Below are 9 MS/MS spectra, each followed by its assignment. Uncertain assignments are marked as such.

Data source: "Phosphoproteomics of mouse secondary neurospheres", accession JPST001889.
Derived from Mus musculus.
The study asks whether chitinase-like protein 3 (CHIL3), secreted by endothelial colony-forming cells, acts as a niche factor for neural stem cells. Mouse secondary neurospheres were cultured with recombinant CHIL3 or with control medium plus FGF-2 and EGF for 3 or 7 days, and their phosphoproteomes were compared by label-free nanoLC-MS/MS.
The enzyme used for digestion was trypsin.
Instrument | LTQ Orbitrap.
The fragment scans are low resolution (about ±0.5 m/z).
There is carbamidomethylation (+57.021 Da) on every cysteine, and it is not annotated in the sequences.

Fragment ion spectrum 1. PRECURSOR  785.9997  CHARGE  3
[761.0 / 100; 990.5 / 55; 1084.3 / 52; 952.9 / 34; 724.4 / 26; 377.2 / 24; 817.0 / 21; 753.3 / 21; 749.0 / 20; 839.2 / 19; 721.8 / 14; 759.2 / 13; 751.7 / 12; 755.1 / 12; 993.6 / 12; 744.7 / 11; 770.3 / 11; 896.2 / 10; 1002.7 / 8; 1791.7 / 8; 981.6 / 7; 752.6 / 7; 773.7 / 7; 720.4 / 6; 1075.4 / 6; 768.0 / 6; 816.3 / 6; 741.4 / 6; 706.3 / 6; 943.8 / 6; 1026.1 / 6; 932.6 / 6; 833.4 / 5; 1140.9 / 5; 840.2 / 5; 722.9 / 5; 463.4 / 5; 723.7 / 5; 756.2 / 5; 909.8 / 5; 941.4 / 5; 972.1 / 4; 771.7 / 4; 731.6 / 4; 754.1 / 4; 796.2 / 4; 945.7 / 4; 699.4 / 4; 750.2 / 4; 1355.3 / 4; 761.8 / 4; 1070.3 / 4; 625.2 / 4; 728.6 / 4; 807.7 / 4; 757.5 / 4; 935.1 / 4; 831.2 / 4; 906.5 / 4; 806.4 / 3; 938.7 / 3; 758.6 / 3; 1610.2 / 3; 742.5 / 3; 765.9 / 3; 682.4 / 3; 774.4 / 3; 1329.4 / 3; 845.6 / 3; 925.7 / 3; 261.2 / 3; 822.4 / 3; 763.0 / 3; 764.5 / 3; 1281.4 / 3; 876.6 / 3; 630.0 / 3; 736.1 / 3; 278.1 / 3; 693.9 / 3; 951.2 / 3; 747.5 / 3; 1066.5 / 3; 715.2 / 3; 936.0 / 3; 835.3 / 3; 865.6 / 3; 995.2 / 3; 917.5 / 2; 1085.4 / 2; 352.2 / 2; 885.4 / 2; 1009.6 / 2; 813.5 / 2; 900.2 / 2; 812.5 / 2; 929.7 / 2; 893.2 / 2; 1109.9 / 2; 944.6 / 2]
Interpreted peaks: 278.1 b2 | 352.2 y3 | 377.2 b3 | 625.2 y5 | 706.3 b6-18 | 724.4 b6 | 753.3 y6 or b14-98^2 | 759.2 b13^2 | 817.0 y14^2 or b15-98^2 | 839.2 b7 | 909.8 b16^2 | 941.4 y8 | 990.5 y17^2 | 1084.3 b18^2
Putative IDs:
1) NYVPSYDPSS(+79.97)PQTSQSWYLG, 0.55
2) NYVPSYDPS(+79.97)SPQTSQSWYLG, 0.30
Precursor neutral mass: 2354.977 Da

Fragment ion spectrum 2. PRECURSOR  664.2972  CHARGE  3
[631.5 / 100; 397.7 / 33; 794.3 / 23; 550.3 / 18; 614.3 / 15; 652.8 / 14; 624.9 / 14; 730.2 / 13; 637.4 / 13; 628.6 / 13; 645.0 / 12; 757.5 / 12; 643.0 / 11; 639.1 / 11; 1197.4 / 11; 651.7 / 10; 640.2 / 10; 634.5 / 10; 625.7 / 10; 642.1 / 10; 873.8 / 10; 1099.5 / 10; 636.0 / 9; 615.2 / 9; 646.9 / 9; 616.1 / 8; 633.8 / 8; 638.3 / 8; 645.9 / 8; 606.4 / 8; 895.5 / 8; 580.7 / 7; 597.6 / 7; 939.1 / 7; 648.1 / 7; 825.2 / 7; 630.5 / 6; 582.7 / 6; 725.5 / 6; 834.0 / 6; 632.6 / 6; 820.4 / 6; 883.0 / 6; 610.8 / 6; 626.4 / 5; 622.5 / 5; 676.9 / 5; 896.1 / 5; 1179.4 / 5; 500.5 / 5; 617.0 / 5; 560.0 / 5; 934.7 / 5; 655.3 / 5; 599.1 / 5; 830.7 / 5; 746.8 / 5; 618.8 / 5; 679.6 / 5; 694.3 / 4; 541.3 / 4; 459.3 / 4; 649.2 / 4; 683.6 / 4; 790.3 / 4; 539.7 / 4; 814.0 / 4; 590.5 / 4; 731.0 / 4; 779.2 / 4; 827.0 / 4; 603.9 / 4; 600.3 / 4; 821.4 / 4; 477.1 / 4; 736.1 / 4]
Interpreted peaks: 397.7 y7^2 | 459.3 y4 | 550.3 b11-98^2 | 634.5 b13-98^2 | 730.2 b7 | 731.0 b7 13C | 794.3 y7 | 834.0 y16-98^2 | 873.8 b17-98^2 or y16-18^2 | 883.0 y16^2 | 1099.5 b11-98 | 1197.4 b11
Putative IDs:
1) ILDTSSLT(+79.97)QSAPAS(+79.97)PTNK, 0.55
2) ILDTSSLTQS(+79.97)APAS(+79.97)PTNK, 0.30
From protein: Regulatory-associated protein of mTOR (Rptor, Q8K4Q0)
Position in protein: 850-867
Precursor neutral mass: 1989.870 Da

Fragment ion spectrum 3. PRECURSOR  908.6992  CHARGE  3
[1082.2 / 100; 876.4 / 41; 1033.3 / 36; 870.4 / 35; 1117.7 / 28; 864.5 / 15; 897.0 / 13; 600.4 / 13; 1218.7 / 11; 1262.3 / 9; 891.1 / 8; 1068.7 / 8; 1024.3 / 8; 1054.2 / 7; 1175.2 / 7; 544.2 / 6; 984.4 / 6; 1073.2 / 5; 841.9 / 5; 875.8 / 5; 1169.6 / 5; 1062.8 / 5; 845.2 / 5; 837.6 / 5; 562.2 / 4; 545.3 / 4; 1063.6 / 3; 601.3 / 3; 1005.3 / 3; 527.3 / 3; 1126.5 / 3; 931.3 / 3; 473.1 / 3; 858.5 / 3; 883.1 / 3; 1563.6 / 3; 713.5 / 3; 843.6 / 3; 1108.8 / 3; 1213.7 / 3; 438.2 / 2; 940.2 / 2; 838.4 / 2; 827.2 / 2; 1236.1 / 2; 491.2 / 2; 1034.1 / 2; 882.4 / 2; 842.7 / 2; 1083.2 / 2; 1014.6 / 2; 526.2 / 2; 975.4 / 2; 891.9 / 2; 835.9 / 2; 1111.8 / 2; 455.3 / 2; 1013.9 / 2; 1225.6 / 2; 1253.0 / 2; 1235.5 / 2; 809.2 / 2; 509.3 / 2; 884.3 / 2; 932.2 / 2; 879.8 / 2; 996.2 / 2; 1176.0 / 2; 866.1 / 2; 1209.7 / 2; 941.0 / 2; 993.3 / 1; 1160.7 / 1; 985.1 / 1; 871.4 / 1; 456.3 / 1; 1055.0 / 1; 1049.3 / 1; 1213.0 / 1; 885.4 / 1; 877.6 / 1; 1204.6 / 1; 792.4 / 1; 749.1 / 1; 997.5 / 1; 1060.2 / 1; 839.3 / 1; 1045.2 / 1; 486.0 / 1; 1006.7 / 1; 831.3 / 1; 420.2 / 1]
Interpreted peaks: 491.2 b5 | 544.2 b6-18 | 562.2 b6 | 600.4 y5 | 601.3 y5 13C | 713.5 y6 | 845.2 b9 | 876.4 precursor-98^3 | 984.4 y17-98^2 | 1033.3 y17^2 | 1068.7 y19-98^2 | 1082.2 y18^2 | 1117.7 y19^2 | 1169.6 y21-98^2 | 1175.2 y20^2 | 1218.7 y21^2 | 1262.3 y22^2
Putative IDs:
1) SNSSDAPGEES(+79.97)SS(+79.97)ETEKEIPVEQK, 0.50
2) SNSSDAPGEES(+79.97)S(+79.97)SETEKEIPVEQK, 0.20
3) SNSSDAPGEES(+79.97)SSET(+79.97)EKEIPVEQK, 0.15
4) SNSSDAPGEESS(+79.97)S(+79.97)ETEKEIPVEQK, 0.10
From protein: Nucleolar RNA helicase 2 (Ddx21, Q9JIK5)
Position in protein: 233-256
Precursor neutral mass: 2723.076 Da

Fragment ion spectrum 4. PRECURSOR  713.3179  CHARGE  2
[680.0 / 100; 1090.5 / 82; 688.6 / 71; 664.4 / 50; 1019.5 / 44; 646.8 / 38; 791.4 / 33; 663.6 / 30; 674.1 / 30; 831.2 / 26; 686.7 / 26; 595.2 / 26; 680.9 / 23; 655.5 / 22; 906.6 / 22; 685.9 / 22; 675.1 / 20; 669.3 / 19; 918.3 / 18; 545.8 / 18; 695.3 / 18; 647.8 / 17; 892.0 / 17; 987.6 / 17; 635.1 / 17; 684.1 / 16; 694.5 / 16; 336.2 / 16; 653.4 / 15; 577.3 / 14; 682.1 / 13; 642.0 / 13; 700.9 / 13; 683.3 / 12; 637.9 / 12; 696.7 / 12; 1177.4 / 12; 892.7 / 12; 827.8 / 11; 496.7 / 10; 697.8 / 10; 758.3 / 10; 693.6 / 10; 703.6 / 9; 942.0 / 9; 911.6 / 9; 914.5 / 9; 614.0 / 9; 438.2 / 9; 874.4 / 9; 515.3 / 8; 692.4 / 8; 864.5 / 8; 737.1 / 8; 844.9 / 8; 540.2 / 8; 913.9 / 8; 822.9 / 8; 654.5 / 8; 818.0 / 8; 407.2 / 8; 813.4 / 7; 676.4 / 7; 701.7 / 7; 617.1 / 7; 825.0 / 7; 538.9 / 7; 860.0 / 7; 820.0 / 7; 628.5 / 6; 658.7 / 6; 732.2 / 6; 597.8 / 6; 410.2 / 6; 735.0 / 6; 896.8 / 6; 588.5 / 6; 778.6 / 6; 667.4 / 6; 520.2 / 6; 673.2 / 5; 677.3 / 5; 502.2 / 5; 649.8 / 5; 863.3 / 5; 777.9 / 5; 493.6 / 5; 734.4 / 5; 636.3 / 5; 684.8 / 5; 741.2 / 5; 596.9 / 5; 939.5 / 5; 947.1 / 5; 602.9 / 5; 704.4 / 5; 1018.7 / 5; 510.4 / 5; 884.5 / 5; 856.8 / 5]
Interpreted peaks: 336.2 y3 | 407.2 y4 | 410.2 b4-98 | 502.2 y5-18 | 520.2 y5 | 577.3 b5-18 | 595.2 b5 | 635.1 y6 | 636.3 y6 13C | 646.8 b12^2 | 664.4 precursor-98^2 | 692.4 b6 | 734.4 y7 | 791.4 b7 | 813.4 y8-18 | 831.2 y8 | 906.6 b8 | 918.3 y9 | 1019.5 b9 | 1090.5 b10 | 1177.4 b11
Putative IDs:
1) RAS(+79.97)LSPVDLASDD, 0.70
2) RASLS(+79.97)PVDLASDD, 0.25
From protein: Transmembrane protein 44 (Tmem44, E9Q4M0)
Position in protein: 421-433
Precursor neutral mass: 1424.621 Da

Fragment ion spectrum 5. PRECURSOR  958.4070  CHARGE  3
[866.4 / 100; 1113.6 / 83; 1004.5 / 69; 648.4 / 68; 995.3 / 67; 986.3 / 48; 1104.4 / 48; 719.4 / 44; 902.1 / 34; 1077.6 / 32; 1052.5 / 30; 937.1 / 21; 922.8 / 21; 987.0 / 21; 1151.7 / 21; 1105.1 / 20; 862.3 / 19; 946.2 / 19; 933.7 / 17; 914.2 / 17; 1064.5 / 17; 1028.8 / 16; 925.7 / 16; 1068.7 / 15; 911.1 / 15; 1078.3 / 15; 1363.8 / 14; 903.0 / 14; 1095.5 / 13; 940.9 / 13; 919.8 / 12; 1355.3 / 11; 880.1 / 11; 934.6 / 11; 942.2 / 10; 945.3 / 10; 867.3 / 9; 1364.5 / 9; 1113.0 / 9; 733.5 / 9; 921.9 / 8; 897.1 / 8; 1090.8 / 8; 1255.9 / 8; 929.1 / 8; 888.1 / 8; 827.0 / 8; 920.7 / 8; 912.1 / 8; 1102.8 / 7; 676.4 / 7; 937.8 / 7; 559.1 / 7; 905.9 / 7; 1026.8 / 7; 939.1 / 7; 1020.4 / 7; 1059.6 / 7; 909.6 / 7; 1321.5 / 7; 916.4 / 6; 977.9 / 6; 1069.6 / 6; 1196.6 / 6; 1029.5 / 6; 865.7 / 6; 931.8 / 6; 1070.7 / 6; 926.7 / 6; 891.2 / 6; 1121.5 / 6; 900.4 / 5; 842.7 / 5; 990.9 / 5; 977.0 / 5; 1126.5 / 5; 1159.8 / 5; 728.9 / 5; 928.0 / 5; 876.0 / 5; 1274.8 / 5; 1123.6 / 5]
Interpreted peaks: 648.4 y6 | 719.4 y7 | 827.0 b15-98^2 | 862.3 b8-18 or b16-98^2 | 866.4 y8 | 867.3 y8 13C | 876.0 b15^2 | 905.9 b17-98^2 | 911.1 b16^2 | 925.7 precursor-98^3 | 995.3 b9 | 1004.5 b18^2 | 1028.8 b19-98^2 | 1052.5 y10 | 1077.6 b19^2 | 1104.4 b20-18^2 | 1113.0 b21-98^2 | 1113.6 b20^2 | 1121.5 y21-98^2 | 1123.6 y11 | 1364.5 b25^2
Putative IDs:
1) SEDDSAKFDS(+79.97)NEEDTASVFAPSFGLK, 0.60
2) SEDDSAKFDSNEEDT(+79.97)ASVFAPSFGLK, 0.30
3) S(+79.97)EDDSAKFDSNEEDTASVFAPSFGLK, 0.05
From protein: DNA topoisomerase 2-beta (Top2b, Q64511)
Position in protein: 1444-1469
Precursor neutral mass: 2872.199 Da

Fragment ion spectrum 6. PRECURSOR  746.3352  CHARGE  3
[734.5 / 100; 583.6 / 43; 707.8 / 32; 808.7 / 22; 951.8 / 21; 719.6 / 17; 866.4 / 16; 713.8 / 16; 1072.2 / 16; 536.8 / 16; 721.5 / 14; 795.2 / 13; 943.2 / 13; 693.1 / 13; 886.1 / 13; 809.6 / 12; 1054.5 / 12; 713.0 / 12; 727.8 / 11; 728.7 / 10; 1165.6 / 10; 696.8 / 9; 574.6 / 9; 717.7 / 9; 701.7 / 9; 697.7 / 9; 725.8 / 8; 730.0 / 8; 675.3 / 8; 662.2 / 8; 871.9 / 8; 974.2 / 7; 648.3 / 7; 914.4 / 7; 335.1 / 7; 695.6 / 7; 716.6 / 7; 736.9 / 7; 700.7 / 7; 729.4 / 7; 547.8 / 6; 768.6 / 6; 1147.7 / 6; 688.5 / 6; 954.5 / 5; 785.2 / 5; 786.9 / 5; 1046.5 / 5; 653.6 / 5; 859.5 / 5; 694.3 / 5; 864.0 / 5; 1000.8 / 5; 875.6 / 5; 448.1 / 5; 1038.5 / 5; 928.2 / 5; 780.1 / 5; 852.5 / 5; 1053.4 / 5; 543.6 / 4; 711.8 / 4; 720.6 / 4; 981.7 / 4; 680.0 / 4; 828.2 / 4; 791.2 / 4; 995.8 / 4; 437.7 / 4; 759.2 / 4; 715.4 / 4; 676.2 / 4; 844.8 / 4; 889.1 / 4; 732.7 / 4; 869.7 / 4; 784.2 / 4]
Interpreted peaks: 335.1 y3 | 448.1 y4 | 536.8 b11^2 | 583.6 y11^2 | 648.3 y6 | 662.2 y13^2 | 693.1 b14^2 | 713.8 precursor-98^3 | 717.7 y14-18^2 | 721.5 b15^2 | 785.2 b8 | 795.2 y7 or b16^2 | 852.5 y8 | 886.1 a9 or b18-18^2 | 951.8 b19^2 | 974.2 b11-98 | 1072.2 b11 | 1165.6 y11
Putative IDs:
1) AASADST(+79.97)TEGTPTDGFTVLSTK, 0.30
2) AAS(+79.97)ADSTTEGTPTDGFTVLSTK, 0.20
3) AASADS(+79.97)TTEGTPTDGFTVLSTK, 0.20
4) AASADSTT(+79.97)EGTPTDGFTVLSTK, 0.20
From protein: Core histone macro-H2A.1 (Macroh2a1, Q9QZQ8)
Position in protein: 168-189
Precursor neutral mass: 2235.984 Da

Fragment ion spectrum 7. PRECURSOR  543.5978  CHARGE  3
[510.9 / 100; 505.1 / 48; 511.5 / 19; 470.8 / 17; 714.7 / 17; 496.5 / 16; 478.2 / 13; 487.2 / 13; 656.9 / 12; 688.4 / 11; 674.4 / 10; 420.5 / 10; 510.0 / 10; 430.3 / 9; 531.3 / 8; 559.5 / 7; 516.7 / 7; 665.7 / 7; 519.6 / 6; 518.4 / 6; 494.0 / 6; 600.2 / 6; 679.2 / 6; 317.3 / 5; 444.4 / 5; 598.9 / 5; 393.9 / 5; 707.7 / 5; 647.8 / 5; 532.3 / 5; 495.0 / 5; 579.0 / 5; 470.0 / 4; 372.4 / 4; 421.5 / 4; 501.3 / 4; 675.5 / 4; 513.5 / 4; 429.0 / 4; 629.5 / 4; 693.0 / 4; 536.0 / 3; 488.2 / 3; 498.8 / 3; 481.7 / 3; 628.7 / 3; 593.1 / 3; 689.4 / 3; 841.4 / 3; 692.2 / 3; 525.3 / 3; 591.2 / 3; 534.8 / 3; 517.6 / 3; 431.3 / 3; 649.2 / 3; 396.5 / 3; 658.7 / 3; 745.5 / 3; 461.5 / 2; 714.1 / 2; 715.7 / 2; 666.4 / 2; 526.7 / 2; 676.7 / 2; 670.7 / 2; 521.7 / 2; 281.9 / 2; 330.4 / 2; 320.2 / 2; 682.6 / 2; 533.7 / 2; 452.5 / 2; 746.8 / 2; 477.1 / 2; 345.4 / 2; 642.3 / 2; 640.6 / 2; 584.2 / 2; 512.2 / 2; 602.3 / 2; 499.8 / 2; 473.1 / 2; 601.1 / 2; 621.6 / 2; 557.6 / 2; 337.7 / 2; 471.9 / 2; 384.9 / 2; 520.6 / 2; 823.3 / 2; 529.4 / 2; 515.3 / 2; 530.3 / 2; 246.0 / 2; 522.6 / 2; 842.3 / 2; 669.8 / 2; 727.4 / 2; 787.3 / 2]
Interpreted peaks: 317.3 y3 | 430.3 y4 | 431.3 y4 13C | 478.2 b8^2 | 487.2 b9-98^2 | 510.9 precursor-98^3 | 559.5 y5 | 656.9 b11^2 | 674.4 y6 | 675.5 y6 13C | 745.5 y7
Putative IDs:
1) SKRPTS(+79.97)FADELAAR, 0.80
2) SKRPT(+79.97)SFADELAAR, 0.15
3) S(+79.97)KRPTSFADELAAR, 0.05
From protein: WASH complex subunit 2 (Washc2, Q6PGL7)
Position in protein: 279-292
Precursor neutral mass: 1627.772 Da

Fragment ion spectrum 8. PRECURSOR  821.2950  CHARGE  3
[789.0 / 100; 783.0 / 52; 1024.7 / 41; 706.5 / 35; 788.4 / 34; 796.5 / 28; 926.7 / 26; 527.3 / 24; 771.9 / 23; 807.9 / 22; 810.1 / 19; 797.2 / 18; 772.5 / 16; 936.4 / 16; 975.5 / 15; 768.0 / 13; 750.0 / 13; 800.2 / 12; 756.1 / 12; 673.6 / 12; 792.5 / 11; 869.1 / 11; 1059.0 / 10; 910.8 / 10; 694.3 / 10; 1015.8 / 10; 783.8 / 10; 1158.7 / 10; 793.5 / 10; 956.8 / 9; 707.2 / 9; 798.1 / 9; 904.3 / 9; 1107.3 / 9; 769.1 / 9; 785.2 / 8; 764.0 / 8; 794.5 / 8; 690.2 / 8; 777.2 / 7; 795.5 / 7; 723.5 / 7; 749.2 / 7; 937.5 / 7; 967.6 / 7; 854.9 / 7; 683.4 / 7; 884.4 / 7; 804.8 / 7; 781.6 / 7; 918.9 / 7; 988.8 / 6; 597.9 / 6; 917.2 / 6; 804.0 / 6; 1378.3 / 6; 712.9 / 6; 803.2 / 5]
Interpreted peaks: 527.3 y5 | 683.4 y19^3 | 690.2 b12-18^2 | 694.3 y6 | 706.5 y20-98^3 | 764.0 b13^2 | 771.9 b15-98^2 | 789.0 precursor-98^3 | 792.5 b14^2 | 869.1 y16^2 | 926.7 y17^2 | 936.4 y9 | 937.5 y9 13C | 1024.7 y19^2 | 1059.0 y20-98^2 | 1107.3 b9-18 | 1158.7 b21^2
Putative IDs:
1) CSS(+79.97)PVDM(+15.99)DHSNAEGGQS(+79.97)PGPEK, 0.85
2) CS(+79.97)SPVDM(+15.99)DHSNAEGGQS(+79.97)PGPEK, 0.15
Bonds covered: 8 of 21
From protein: Serine/threonine-protein phosphatase 6 regulatory subunit 2 (Ppp6r2, Q8R3Q2)
Position in protein: 744-765
Precursor neutral mass: 2460.863 Da

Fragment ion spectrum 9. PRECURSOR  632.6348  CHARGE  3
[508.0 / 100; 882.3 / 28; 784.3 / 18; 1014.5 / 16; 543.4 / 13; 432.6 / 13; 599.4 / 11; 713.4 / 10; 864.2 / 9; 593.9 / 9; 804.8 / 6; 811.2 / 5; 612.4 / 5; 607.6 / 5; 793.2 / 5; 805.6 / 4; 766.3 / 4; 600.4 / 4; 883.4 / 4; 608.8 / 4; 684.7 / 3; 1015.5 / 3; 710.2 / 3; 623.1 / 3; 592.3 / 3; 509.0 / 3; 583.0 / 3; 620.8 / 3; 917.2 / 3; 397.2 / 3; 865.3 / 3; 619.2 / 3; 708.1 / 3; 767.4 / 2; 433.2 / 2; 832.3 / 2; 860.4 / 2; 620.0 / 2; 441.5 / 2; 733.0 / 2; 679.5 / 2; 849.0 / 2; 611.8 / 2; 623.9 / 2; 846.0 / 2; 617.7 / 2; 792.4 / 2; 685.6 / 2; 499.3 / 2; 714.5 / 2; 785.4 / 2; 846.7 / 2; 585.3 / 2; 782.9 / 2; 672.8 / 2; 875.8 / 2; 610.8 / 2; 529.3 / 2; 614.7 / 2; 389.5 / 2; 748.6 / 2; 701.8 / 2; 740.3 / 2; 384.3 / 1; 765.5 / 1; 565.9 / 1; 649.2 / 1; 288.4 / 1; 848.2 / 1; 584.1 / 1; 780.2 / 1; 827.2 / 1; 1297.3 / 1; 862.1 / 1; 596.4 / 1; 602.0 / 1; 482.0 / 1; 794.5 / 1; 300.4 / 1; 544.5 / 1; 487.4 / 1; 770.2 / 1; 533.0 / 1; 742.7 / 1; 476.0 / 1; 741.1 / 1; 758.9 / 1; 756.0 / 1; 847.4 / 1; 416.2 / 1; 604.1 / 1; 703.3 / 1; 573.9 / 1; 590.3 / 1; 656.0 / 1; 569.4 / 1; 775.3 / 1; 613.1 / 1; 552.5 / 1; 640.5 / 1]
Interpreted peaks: 508.0 y11^2 | 543.4 y12^2 or b11-98^2 | 592.3 b11^2 | 593.9 y13^2 | 599.4 y7 | 708.1 y15^2 | 710.2 b6 | 713.4 y8 | 714.5 y8 13C | 784.3 b8-98 | 785.4 b8-98 13C | 793.2 b7-18 | 811.2 b7 | 860.4 y9 | 864.2 b8-18 | 882.3 b8 | 883.4 b8 13C | 1014.5 y11 | 1015.5 y11 13C
Putative IDs:
1) SQS(+79.97)VDITAPGFNPLGGAGK, 0.70
2) S(+79.97)QSVDITAPGFNPLGGAGK, 0.25
From protein: Oxidation resistance protein 1 (Oxr1, Q4KMM3)
Position in protein: 13-31
Precursor neutral mass: 1894.883 Da